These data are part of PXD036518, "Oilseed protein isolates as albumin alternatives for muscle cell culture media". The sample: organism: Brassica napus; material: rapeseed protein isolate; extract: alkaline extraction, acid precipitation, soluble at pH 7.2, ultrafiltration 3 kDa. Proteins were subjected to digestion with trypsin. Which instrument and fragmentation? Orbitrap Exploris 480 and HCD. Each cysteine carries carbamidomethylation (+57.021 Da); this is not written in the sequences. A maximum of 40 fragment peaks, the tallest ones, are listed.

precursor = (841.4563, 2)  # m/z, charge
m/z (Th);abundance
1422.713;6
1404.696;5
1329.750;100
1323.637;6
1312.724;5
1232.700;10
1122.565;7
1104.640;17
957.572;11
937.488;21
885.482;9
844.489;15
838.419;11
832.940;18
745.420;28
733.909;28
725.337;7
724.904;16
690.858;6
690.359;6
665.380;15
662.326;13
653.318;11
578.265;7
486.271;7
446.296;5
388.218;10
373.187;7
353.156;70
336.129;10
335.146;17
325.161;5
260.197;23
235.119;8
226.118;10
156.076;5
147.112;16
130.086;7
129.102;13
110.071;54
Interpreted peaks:
y1+	147.112
y2+	260.197
y4+	446.296
y7+	745.420
y8+	844.489
y9+	957.572
y10+	1104.640
y11+	1232.700
y12+	1329.750
y12++	665.380
y13++	733.909
b3+	353.156
b5+	578.265
b6+	725.337
b7+	838.419
b8+	937.488
b10+	1122.565
b12+	1323.637
b12++	662.326
b13+	1422.713
y1-H2O+	129.102
y1-NH3+	130.086
y12-NH3+	1312.724
y13-H2O++	724.904
b3-H2O+	335.146
b3-NH3+	336.129
b12-H2O++	653.318
b13-H2O+	1404.696
a3+	325.161
prec-NH3++	832.940
int PQ	226.118
int HP	235.119
int PQF	373.187
int PQFL	486.271
immonium H	110.071
Assignment: TNHPQFLVGQNSVLK, 99%
Share of listed intensity explained: 95% | Precursor neutral mass: 1680.898 Da